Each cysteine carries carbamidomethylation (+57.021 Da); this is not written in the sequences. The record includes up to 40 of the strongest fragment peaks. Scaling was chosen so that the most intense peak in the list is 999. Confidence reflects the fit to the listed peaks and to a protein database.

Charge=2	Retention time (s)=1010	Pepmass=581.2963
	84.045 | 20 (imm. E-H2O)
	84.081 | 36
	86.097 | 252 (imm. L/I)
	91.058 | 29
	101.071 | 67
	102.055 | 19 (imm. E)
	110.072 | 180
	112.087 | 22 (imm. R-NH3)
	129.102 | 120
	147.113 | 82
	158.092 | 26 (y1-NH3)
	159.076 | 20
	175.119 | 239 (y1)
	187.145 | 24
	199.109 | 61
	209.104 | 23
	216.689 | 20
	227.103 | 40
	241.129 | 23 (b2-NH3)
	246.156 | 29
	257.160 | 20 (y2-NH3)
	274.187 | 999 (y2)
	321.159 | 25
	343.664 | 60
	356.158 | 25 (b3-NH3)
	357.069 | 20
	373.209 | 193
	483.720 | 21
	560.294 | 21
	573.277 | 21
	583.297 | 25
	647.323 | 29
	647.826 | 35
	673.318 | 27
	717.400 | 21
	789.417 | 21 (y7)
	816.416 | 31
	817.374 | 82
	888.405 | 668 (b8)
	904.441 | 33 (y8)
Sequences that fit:
  TRDLSEADVR - highly likely
Modifications: none
Formula: C46H80N16O19
Calculated mass: 1160.5786 Da
Matched intensity: 64%
Bonds covered: 4 of 9
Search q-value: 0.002
Protein match: RAMA domain-containing protein (FRAAL0261, Q0RU07)
Protein's organism: Frankia alni
Residues the ladder does not order: T1-R2, L4-D8

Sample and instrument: Sample origin: Frankia alni ACN14a. Recorded for this sample: strain: ACN14a. Enzymatic digestion was performed using trypsin. For these measurements the instrument was Q Exactive.